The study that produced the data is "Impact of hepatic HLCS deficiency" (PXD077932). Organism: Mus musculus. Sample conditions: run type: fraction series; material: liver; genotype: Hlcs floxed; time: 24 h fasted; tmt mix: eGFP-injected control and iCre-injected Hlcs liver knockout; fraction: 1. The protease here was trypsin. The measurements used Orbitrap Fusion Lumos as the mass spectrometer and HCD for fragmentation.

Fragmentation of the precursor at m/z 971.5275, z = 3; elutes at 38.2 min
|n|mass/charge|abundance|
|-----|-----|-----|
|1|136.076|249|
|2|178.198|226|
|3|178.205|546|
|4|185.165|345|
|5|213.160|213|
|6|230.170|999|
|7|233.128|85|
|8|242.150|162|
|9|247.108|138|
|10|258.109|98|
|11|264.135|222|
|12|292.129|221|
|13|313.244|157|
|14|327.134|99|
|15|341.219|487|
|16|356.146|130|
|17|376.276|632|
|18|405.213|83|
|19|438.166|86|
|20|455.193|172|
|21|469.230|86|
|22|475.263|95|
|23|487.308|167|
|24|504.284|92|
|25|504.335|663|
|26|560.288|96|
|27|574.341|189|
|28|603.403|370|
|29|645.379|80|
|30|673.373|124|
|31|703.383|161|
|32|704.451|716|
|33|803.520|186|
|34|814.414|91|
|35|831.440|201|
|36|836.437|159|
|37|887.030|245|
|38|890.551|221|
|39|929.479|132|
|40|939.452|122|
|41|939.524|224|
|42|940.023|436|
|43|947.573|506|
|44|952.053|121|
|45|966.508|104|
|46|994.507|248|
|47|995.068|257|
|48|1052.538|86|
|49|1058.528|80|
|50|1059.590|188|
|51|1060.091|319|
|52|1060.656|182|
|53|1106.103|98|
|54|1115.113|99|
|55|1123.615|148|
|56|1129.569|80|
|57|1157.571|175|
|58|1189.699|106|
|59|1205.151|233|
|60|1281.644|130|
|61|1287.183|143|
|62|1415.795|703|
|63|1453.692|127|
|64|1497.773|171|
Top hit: VLQYYQESEK[+229.1629]PEELGSVTVQK[+229.1629] (99%)
Monoisotopic mass: 2911.5584 Da; Mass error: +0.8 ppm; Share of listed intensity explained: 70%; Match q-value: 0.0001; Protein: Mitochondrial carrier homolog 2 (Mtch2, Q791V5); Order taken from the database: V1-L2, S8-E9, P11-E12
Assigned peaks:
y1 +K[+229.1629] 376.276
y2 +Q 504.335
y3 +V 603.403
y4 +T 704.451
y5 +V 803.520
y6 +S 890.551
y7 +G 947.573
y8 +L 1060.656
y9 +E 1189.699
y11 +PE 1415.795
y12^2 +K[+229.1629] 887.030
y14^2 +SE 995.068
y15^2 +E 1059.590
y16^2 +Q 1123.615
y17^2 +Y 1205.151
b2 +VL 213.160
b3 +Q 341.219
b4 +Y 504.284
b10 1497.773
y2-17 487.308
y16-17^2 1115.113
a2 185.165
int. LQ 242.150
int. QE 258.109
int. QY-28 264.135
int. QY 292.129
int. YY 327.134
int. PEE 356.146
int. LQY 405.213
int. QYY 455.193
int. PEEL 469.230
int. SEK[+229.1629] 574.341
int. ESEK[+229.1629] 703.383
imm Y 136.076
tag ion 230.170
y15^2 isotope 1060.091